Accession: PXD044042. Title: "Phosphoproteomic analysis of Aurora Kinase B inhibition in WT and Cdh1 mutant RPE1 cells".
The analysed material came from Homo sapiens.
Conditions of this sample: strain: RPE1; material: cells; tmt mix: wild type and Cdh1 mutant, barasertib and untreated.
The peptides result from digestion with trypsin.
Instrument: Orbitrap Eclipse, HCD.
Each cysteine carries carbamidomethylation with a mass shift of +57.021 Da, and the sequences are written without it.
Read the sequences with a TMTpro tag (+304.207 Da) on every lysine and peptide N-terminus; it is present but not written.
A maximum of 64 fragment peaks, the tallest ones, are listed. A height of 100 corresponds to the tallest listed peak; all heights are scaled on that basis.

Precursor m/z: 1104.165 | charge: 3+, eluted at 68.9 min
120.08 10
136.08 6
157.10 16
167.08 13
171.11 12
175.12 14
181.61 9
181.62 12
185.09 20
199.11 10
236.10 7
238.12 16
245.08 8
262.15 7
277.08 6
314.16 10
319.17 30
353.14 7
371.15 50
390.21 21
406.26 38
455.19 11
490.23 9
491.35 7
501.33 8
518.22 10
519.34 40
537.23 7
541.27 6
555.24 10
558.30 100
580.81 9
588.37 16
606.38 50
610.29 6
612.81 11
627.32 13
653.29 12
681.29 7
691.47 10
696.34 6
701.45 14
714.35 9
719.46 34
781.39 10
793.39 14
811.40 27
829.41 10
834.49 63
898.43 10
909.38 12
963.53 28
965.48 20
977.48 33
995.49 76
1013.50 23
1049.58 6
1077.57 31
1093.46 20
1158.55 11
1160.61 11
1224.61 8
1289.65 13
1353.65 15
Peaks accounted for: 175.12 is y1 +R, 262.15 is y2 +S, 319.17 is y3 +G, 390.21 is y4 +A, 558.30 is y6 +PA, 909.38 is y9 +PSS[+79.9663], 455.19 is y9 2+, 1093.46 is y11 +PS, 406.26 is b1 +T, 519.34 is b2 +I, 606.38 is b3 +S, 719.46 is b4 +I, 834.49 is b5 +D, 963.53 is b6 +E, 1077.57 is b7 +N, 1224.61 is b8 +M[+15.9949], 1353.65 is b9 +E, 541.27 is y6-NH3, 627.32 is y7-H3PO4, 314.16 is y7-H3PO4 2+, 714.35 is y8-H3PO4, 811.40 is y9-H3PO4, 898.43 is y10-H3PO4, 995.49 is y11-H3PO4, 1158.55 is y12-H3PO4, 501.33 is b2-H2O, 588.37 is b3-H2O, 701.45 is b4-H2O, 1160.61 is b8-CH4SO, 1289.65 is b9-CH4SO, 491.35 is a2, 691.47 is a4, 1049.58 is a7, 157.10 is PS-CO internal, 167.08 is PS-H2O internal, 171.11 is PT-CO internal, 185.09 is PS internal, 199.11 is PT internal, 245.08 is DE internal, 277.08 is M[+15.9949]E internal, 371.15 is PTGD internal, 518.22 is PTGDF internal, 555.24 is PSPTGD internal, 681.29 is PTGDFY internal, 120.08 is F immonium, 136.08 is Y immonium
ID: TISIDENM[+15.9949]EPSPTGDFYPSPSS[+79.9663]PAAGSR (almost certain)
Bonds covered: 16 of 27
Protein: Nuclear factor 1 B-type (NFIB, O00712)
Protein positions: 274-301
Taxon: Homo sapiens
Observed mass: 3309.473 Da
Residues the ladder does not order: P10-Y17, P18-S19, P20-S22, P23-A24